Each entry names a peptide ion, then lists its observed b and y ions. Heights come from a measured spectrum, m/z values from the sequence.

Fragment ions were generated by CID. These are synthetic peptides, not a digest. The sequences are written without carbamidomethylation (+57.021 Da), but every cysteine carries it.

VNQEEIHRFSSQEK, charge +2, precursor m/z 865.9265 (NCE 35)
276.155 4 y2
342.177 3 b3
404.214 3 y3
425.706 1 b7^2
471.220 7 b4
491.246 10 y4
503.757 1 b8^2
509.757 6 y8^2
566.299 4 y9^2
577.291 4 b9^2
578.278 16 y5
600.262 6 b5
620.807 12 b10^2
630.820 9 y10^2
664.323 4 b11^2
695.341 12 y11^2
713.346 6 b6
725.346 24 y6
728.352 31 b12^2
759.371 43 y12^2
792.874 100 b13^2
816.392 25 y13^2
850.405 30 b7
881.448 28 y7
1006.506 24 b8
1018.506 40 y8
1131.591 18 y9
1153.575 19 b9
1240.607 13 b10
1260.633 13 y10
1327.639 4 b11
1389.676 9 y11
1455.698 12 b12

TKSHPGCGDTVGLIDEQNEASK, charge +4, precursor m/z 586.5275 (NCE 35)
234.145 7 y2
274.637 1 y5^2
305.182 8 y3
338.667 7 y6^2
380.842 1 b11^3
399.849 4 b12^3
403.188 4 y7^2
413.187 3 b8^2
434.225 5 y4
437.543 26 b13^3
454.241 4 b4
460.701 20 y8^2
470.701 3 b9^2
475.238 55 b14^3
513.580 15 b15^3
517.243 30 y9^2
521.225 4 b10^2
548.267 30 y5
551.294 11 b5
556.595 30 b16^3
570.759 14 b11^2
573.786 5 y10^2
599.269 26 b12^2
602.296 4 y11^2
637.295 4 b18^3
655.812 100 b13^2
676.326 20 y6
680.309 30 b19^3
702.354 1 y13^2
703.988 15 b20^3
705.320 3 y20^3
712.354 72 b14^2
732.999 26 b21^3
748.018 1 y21^3
759.868 3 y14^2
769.867 28 b15^2
788.378 4 y15^2
805.369 14 y7
834.388 11 b16^2
896.905 1 y17^2
898.418 7 b17^2
920.396 47 y8
955.439 1 b18^2
1033.480 7 y9

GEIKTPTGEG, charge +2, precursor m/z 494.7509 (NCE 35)
187.071 41 b2
205.082 2 y2
262.103 7 y3
300.155 26 b3
364.203 4 b7^2
392.714 4 b8^2
401.719 33 y8^2
428.250 48 b4
457.235 100 b9^2
460.204 17 y5
466.240 4 y9^2
529.298 13 b5
561.251 28 y6
689.346 76 y7
727.398 24 b7
784.420 11 b8
802.430 78 y8

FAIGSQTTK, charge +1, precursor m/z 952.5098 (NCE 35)
332.197 3 b3
349.208 13 y3
389.218 3 b4
476.250 4 b5
477.267 11 y4
564.299 22 y5
604.309 15 b6
621.320 72 y6
705.357 10 b7
734.404 100 y7
805.441 11 y8
806.404 8 b8

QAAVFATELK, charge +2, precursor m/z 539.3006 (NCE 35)
200.103 3 b2
260.197 5 y2
271.140 3 b3
354.700 1 y6^2
370.208 4 b4
389.239 4 y3
404.234 4 y7^2
439.753 4 y8^2
490.287 17 y4
517.277 4 b5
561.324 34 y5
588.314 1 b6
708.393 100 y6
807.461 10 y7
818.404 1 b8
878.498 13 y8
931.488 3 b9
949.535 1 y9

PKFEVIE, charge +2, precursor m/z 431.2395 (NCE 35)
148.060 38 y1
226.155 7 b2
261.145 25 y2
357.713 27 b6^2
360.213 3 y3
373.223 2 b3
489.255 4 y4
502.266 7 b4
601.334 28 b5
636.324 6 y5
714.419 100 b6
764.419 3 y6

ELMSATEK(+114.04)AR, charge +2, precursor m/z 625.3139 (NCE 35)
243.134 18 b2
246.156 15 y2
359.696 3 y5^2
374.174 9 b3
395.214 3 y6^2
438.730 15 y7^2
461.206 5 b4
488.294 36 y3
502.740 2 b8^2
504.251 84 y8^2
532.244 10 b5
560.793 9 y9^2
633.291 2 b6
718.384 100 y5
762.334 5 b7
789.421 49 y6
876.453 84 y7
1004.472 9 b8
1007.494 28 y8
1075.509 10 b9

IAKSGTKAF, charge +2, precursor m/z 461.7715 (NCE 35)
166.086 12 y1
185.128 11 b2
200.631 5 b4^2
237.123 13 y2
313.223 9 b3
343.713 3 b7^2
365.218 5 y3
369.711 100 y7^2
379.232 40 b8^2
400.255 11 b4
405.229 40 y8^2
466.266 2 y4
523.287 15 y5
558.325 3 b6
610.320 60 y6
686.420 23 b7
738.414 24 y7
757.457 7 b8
809.452 8 y8

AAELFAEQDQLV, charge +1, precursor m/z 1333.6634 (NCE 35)
532.277 1 b5
602.314 1 y5
731.357 1 y6
732.356 6 b7
802.394 2 y7
860.415 6 b8
949.463 2 y8
975.442 9 b9
1062.547 2 y9
1103.500 26 b10
1216.584 100 b11

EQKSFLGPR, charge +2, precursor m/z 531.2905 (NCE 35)
175.119 2 y1
258.108 9 b2
272.172 11 y2
329.193 61 y3
386.203 2 b3
402.740 38 y7^2
442.277 25 y4
444.235 2 b8^2
466.769 80 y8^2
473.235 3 b4
589.346 30 y5
620.304 2 b5
676.378 100 y6
733.388 4 b6
790.409 4 b7
804.473 43 y7
887.462 1 b8

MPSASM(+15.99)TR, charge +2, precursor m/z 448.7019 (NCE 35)
229.101 16 b2
255.621 2 y4^2
276.167 3 y2
316.133 5 b3
334.655 8 y6^2
383.182 100 y7^2
387.170 6 b4
423.202 3 y3
474.202 2 b5
510.234 22 y4
581.271 10 y5
668.303 46 y6
765.356 42 y7